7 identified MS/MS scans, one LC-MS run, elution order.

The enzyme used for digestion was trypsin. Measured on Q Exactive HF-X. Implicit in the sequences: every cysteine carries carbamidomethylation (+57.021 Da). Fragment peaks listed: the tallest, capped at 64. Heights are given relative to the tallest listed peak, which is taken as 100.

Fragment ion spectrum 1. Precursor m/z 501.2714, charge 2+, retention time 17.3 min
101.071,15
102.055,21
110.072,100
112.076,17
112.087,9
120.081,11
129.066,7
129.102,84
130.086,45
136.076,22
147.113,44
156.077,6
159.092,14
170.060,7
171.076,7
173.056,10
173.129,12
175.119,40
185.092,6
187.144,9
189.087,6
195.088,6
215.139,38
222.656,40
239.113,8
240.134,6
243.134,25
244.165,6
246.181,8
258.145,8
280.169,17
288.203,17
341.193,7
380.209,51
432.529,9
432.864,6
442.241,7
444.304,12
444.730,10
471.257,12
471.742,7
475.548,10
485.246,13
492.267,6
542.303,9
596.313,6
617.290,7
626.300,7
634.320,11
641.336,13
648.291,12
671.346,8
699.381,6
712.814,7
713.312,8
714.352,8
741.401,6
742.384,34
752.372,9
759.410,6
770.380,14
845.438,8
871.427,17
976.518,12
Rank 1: LEAEDRLR (99%)
Ions assigned:
101.071,15 unknown
102.055,21 imm(E)
110.072,100 unknown
112.076,17 unknown
112.087,9 imm(R-NH3)
120.081,11 unknown
129.066,7 unknown
129.102,84 unknown
130.086,45 unknown
136.076,22 unknown
147.113,44 unknown
156.077,6 unknown
159.092,14 unknown
170.060,7 unknown
171.076,7 unknown
173.056,10 unknown
173.129,12 unknown
175.119,40 y1
185.092,6 unknown
187.144,9 unknown
189.087,6 unknown
195.088,6 unknown
215.139,38 a2
222.656,40 unknown
239.113,8 unknown
240.134,6 unknown
243.134,25 b2
244.165,6 unknown
246.181,8 unknown
258.145,8 unknown
280.169,17 y4^2+
288.203,17 y2
341.193,7 unknown
380.209,51 y6^2+
432.529,9 unknown
432.864,6 unknown
442.241,7 unknown
444.304,12 y3
444.730,10 y7^2+
471.257,12 unknown
471.742,7 unknown
475.548,10 unknown
485.246,13 unknown
492.267,6 p-H2O^2+
542.303,9 y4-NH3
596.313,6 unknown
617.290,7 unknown
626.300,7 unknown
634.320,11 unknown
641.336,13 unknown
648.291,12 unknown
671.346,8 y5-NH3
699.381,6 unknown
712.814,7 unknown
713.312,8 unknown
714.352,8 unknown
741.401,6 y6-H2O
742.384,34 y6-NH3
752.372,9 unknown
759.410,6 y6
770.380,14 unknown
845.438,8 unknown
871.427,17 y7-NH3
976.518,12 unknown

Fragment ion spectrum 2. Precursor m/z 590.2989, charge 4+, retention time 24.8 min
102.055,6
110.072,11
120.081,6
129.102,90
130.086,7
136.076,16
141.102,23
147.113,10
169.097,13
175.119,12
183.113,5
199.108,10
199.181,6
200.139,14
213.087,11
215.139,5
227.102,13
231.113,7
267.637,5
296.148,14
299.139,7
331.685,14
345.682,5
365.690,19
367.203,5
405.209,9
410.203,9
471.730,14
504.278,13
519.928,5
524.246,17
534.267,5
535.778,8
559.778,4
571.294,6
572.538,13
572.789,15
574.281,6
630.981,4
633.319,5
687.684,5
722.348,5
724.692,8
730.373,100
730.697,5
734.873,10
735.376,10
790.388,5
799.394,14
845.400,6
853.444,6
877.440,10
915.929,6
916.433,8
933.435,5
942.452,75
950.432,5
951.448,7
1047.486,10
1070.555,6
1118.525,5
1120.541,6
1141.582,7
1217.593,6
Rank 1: APELGHGVEGGNVAKPDPEVTER (99%)
Ions assigned:
102.055,6 imm(E)
110.072,11 imm(H)
120.081,6 unknown
129.102,90 unknown
130.086,7 unknown
136.076,16 unknown
141.102,23 a2
147.113,10 unknown
169.097,13 b2
175.119,12 y1
183.113,5 unknown
199.108,10 internal-PE-CO
199.181,6 unknown
200.139,14 internal-AK
213.087,11 internal-PD
215.139,5 unknown
227.102,13 internal-PE
231.113,7 unknown
267.637,5 unknown
296.148,14 unknown
299.139,7 unknown
331.685,14 unknown
345.682,5 unknown
365.690,19 y6^2+
367.203,5 unknown
405.209,9 y3
410.203,9 unknown
471.730,14 y8^2+
504.278,13 y4
519.928,5 unknown
524.246,17 unknown
534.267,5 internal-PELGH
535.778,8 y9^2+
559.778,4 unknown
571.294,6 y10^2+
572.538,13 y22^4+
572.789,15 y22^4+ isotope
574.281,6 unknown
630.981,4 y18^3+
633.319,5 y5
687.684,5 y20^3+
722.348,5 unknown
724.692,8 unknown
730.373,100 y6
730.697,5 y21^3+
734.873,10 y14^2+
735.376,10 y14^2+ isotope
790.388,5 y15-H2O^2+
799.394,14 y15^2+
845.400,6 y7
853.444,6 unknown
877.440,10 y17^2+
915.929,6 unknown
916.433,8 unknown
933.435,5 unknown
942.452,75 y8
950.432,5 unknown
951.448,7 unknown
1047.486,10 unknown
1070.555,6 y9
1118.525,5 b12
1120.541,6 unknown
1141.582,7 y10
1217.593,6 b13

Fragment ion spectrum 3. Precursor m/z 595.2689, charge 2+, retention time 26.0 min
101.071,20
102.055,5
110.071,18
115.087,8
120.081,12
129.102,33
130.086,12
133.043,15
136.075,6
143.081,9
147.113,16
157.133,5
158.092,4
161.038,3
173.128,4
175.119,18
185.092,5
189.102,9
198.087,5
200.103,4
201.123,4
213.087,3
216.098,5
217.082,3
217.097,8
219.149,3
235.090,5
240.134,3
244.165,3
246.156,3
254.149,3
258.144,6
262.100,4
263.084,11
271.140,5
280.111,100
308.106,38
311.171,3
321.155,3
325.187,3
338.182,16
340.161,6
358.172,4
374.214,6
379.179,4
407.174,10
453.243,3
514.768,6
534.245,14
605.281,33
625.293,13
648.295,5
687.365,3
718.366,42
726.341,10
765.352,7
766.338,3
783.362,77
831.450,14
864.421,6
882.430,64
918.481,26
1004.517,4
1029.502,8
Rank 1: CFVGTGTEYR (99%)
Ions assigned:
101.071,20 unknown
102.055,5 imm(E)
110.071,18 unknown
115.087,8 unknown
120.081,12 imm(F)
129.102,33 unknown
130.086,12 unknown
133.043,15 a1
136.075,6 imm(Y)
143.081,9 unknown
147.113,16 unknown
157.133,5 unknown
158.092,4 y1-NH3
161.038,3 unknown
173.128,4 unknown
175.119,18 y1
185.092,5 unknown
189.102,9 unknown
198.087,5 internal-GTG-H2O
200.103,4 unknown
201.123,4 unknown
213.087,3 unknown
216.098,5 internal-GTG
217.082,3 unknown
217.097,8 unknown
219.149,3 unknown
235.090,5 unknown
240.134,3 internal-VGT-H2O
244.165,3 unknown
246.156,3 unknown
254.149,3 unknown
258.144,6 internal-VGT
262.100,4 unknown
263.084,11 unknown
271.140,5 unknown
280.111,100 a2
308.106,38 b2
311.171,3 unknown
321.155,3 y2-NH3
325.187,3 unknown
338.182,16 y2
340.161,6 unknown
358.172,4 unknown
374.214,6 unknown
379.179,4 a3
407.174,10 b3
453.243,3 unknown
514.768,6 unknown
534.245,14 unknown
605.281,33 unknown
625.293,13 y5
648.295,5 unknown
687.365,3 unknown
718.366,42 unknown
726.341,10 y6
765.352,7 y7-H2O
766.338,3 y7-NH3
783.362,77 y7
831.450,14 unknown
864.421,6 y8-H2O
882.430,64 y8
918.481,26 unknown
1004.517,4 unknown
1029.502,8 y9

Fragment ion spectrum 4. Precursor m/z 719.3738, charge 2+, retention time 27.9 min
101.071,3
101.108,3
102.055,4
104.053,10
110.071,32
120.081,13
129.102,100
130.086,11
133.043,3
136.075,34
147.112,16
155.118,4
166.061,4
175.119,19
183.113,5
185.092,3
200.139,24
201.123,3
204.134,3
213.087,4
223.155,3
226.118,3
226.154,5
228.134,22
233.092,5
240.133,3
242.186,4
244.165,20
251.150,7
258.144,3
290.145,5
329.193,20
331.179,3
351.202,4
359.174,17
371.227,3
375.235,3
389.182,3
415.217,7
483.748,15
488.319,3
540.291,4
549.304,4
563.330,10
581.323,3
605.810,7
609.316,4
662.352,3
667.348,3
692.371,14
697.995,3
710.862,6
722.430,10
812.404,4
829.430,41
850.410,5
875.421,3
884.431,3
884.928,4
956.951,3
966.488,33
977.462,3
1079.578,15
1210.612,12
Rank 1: NLMLHHEFLQR (99%)
Ions assigned:
101.071,3 imm(Q)
101.108,3 unknown
102.055,4 imm(E)
104.053,10 imm(M)
110.071,32 imm(H)
120.081,13 imm(F)
129.102,100 unknown
130.086,11 unknown
133.043,3 unknown
136.075,34 unknown
147.112,16 unknown
155.118,4 unknown
166.061,4 unknown
175.119,19 y1
183.113,5 unknown
185.092,3 unknown
200.139,24 a2
201.123,3 unknown
204.134,3 unknown
213.087,4 unknown
223.155,3 internal-LH-CO
226.118,3 unknown
226.154,5 unknown
228.134,22 b2
233.092,5 unknown
240.133,3 unknown
242.186,4 unknown
244.165,20 unknown
251.150,7 internal-LH
258.144,3 unknown
290.145,5 unknown
329.193,20 unknown
331.179,3 a3
351.202,4 unknown
359.174,17 b3
371.227,3 unknown
375.235,3 unknown
389.182,3 unknown
415.217,7 y6^2+
483.748,15 y7^2+
488.319,3 unknown
540.291,4 y8^2+
549.304,4 unknown
563.330,10 y4
581.323,3 a5
605.810,7 y9^2+
609.316,4 b5
662.352,3 y10^2+
667.348,3 unknown
692.371,14 y5
697.995,3 unknown
710.862,6 p-NH3^2+
722.430,10 unknown
812.404,4 y6-NH3
829.430,41 y6
850.410,5 unknown
875.421,3 b7
884.431,3 unknown
884.928,4 unknown
956.951,3 unknown
966.488,33 y7
977.462,3 unknown
1079.578,15 y8
1210.612,12 y9

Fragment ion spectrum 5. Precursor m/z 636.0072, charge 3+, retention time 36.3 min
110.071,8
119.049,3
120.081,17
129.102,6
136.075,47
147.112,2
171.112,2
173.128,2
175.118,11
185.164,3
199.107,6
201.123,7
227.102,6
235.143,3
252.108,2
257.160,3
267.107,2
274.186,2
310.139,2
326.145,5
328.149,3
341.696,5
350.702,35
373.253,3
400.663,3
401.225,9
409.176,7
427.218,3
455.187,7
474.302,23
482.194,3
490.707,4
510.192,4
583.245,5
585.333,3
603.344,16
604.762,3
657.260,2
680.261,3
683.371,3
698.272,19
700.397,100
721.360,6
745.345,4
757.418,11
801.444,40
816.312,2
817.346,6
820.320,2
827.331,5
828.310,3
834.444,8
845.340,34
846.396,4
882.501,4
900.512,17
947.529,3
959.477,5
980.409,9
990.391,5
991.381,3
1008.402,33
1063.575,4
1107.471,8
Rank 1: NHLELGGLILTSGEHTSK (90%)
Ions assigned:
110.071,8 imm(H)
119.049,3 unknown
120.081,17 unknown
129.102,6 y1-H2O
136.075,47 unknown
147.112,2 y1
171.112,2 unknown
173.128,2 unknown
175.118,11 unknown
185.164,3 unknown
199.107,6 unknown
201.123,7 unknown
227.102,6 unknown
235.143,3 unknown
252.108,2 b2
257.160,3 unknown
267.107,2 unknown
274.186,2 unknown
310.139,2 unknown
326.145,5 unknown
328.149,3 unknown
341.696,5 unknown
350.702,35 unknown
373.253,3 unknown
400.663,3 unknown
401.225,9 unknown
409.176,7 unknown
427.218,3 unknown
455.187,7 unknown
474.302,23 unknown
482.194,3 unknown
490.707,4 unknown
510.192,4 unknown
583.245,5 unknown
585.333,3 unknown
603.344,16 unknown
604.762,3 unknown
657.260,2 unknown
680.261,3 unknown
683.371,3 unknown
698.272,19 unknown
700.397,100 unknown
721.360,6 b7
745.345,4 y7
757.418,11 unknown
801.444,40 unknown
816.312,2 unknown
817.346,6 unknown
820.320,2 unknown
827.331,5 unknown
828.310,3 unknown
834.444,8 b8
845.340,34 unknown
846.396,4 y8
882.501,4 unknown
900.512,17 unknown
947.529,3 b9
959.477,5 y9
980.409,9 unknown
990.391,5 unknown
991.381,3 unknown
1008.402,33 unknown
1063.575,4 unknown
1107.471,8 unknown
Likely co-fragmented peptide: STHEQDFYVTPETVVR (3+), giving y1 (175.118), y2 (274.186), b3 (326.145), y3 (373.253), b4 (455.187), y4 (474.302), b5 (583.245), y5 (603.344), b6 (698.272), y6 (700.397), y7 (801.444), b7 (845.340), y8 (900.512), b8 (1008.402), y9 (1063.575), b9 (1107.471)

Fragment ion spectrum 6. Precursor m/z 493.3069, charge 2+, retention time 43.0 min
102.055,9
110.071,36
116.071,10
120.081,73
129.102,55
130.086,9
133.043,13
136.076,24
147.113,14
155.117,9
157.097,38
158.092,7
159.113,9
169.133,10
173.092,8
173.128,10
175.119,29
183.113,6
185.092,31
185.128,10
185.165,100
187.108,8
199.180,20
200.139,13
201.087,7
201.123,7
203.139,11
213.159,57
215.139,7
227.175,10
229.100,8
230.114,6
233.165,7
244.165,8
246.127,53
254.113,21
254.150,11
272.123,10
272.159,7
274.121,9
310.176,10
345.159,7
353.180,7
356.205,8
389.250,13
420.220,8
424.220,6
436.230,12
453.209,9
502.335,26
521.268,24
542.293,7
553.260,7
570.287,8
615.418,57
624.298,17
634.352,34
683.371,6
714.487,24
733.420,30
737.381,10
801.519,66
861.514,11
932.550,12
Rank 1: SPSVLLTLR (99%)
Ions assigned:
102.055,9 unknown
110.071,36 unknown
116.071,10 unknown
120.081,73 unknown
129.102,55 unknown
130.086,9 unknown
133.043,13 unknown
136.076,24 unknown
147.113,14 unknown
155.117,9 unknown
157.097,38 a2
158.092,7 y1-NH3
159.113,9 unknown
169.133,10 unknown
173.092,8 unknown
173.128,10 unknown
175.119,29 y1
183.113,6 unknown
185.092,31 b2
185.128,10 unknown
185.165,100 unknown
187.108,8 unknown
199.180,20 unknown
200.139,13 unknown
201.087,7 unknown
201.123,7 unknown
203.139,11 unknown
213.159,57 unknown
215.139,7 unknown
227.175,10 unknown
229.100,8 unknown
230.114,6 unknown
233.165,7 unknown
244.165,8 unknown
246.127,53 unknown
254.113,21 b3-H2O
254.150,11 unknown
272.123,10 b3
272.159,7 unknown
274.121,9 unknown
310.176,10 unknown
345.159,7 unknown
353.180,7 b4-H2O
356.205,8 unknown
389.250,13 y3
420.220,8 unknown
424.220,6 unknown
436.230,12 unknown
453.209,9 unknown
502.335,26 y4
521.268,24 unknown
542.293,7 unknown
553.260,7 unknown
570.287,8 unknown
615.418,57 y5
624.298,17 unknown
634.352,34 unknown
683.371,6 unknown
714.487,24 y6
733.420,30 unknown
737.381,10 unknown
801.519,66 y7
861.514,11 unknown
932.550,12 unknown

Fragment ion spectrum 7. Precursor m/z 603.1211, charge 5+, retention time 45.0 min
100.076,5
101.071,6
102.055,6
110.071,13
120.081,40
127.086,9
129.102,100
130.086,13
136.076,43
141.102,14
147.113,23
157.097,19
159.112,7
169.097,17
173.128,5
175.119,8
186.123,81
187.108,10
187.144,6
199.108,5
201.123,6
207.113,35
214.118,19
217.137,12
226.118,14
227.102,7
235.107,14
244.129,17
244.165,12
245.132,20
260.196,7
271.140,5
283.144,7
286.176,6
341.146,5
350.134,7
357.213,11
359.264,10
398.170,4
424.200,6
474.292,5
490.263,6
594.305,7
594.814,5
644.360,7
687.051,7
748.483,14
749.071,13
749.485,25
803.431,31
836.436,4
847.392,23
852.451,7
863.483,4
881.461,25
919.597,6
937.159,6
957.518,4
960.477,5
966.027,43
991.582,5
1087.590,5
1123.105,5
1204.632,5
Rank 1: NVGVSFYADKPEVTQEQKKEFLDVIK (99%)
Ions assigned:
100.076,5 unknown
101.071,6 imm(Q)
102.055,6 imm(E)
110.071,13 unknown
120.081,40 imm(F)
127.086,9 unknown
129.102,100 y1-H2O
130.086,13 y1-NH3
136.076,43 imm(Y)
141.102,14 unknown
147.113,23 y1
157.097,19 internal-VG
159.112,7 internal-VS-CO
169.097,17 internal-VS-H2O
173.128,5 internal-VT-CO
175.119,8 unknown
186.123,81 a2
187.108,10 internal-VS
187.144,6 unknown
199.108,5 internal-PE-CO
201.123,6 internal-VT
207.113,35 internal-SF-CO
214.118,19 b2
217.137,12 unknown
226.118,14 unknown
227.102,7 internal-PE
235.107,14 internal-SF
244.129,17 internal-DK
244.165,12 unknown
245.132,20 unknown
260.196,7 y2
271.140,5 b3
283.144,7 unknown
286.176,6 unknown
341.146,5 unknown
350.134,7 internal-YAD
357.213,11 unknown
359.264,10 y3
398.170,4 internal-SFY
424.200,6 unknown
474.292,5 y4
490.263,6 unknown
594.305,7 unknown
594.814,5 unknown
644.360,7 y16^3+
687.051,7 y17^3+
748.483,14 unknown
749.071,13 y19^3+
749.485,25 unknown
803.431,31 unknown
836.436,4 unknown
847.392,23 unknown
852.451,7 y21^3+
863.483,4 y7
881.461,25 y22^3+
919.597,6 unknown
937.159,6 unknown
957.518,4 y16-NH3^2+
960.477,5 unknown
966.027,43 y16^2+
991.582,5 y8
1087.590,5 y18^2+
1123.105,5 y19^2+
1204.632,5 y20^2+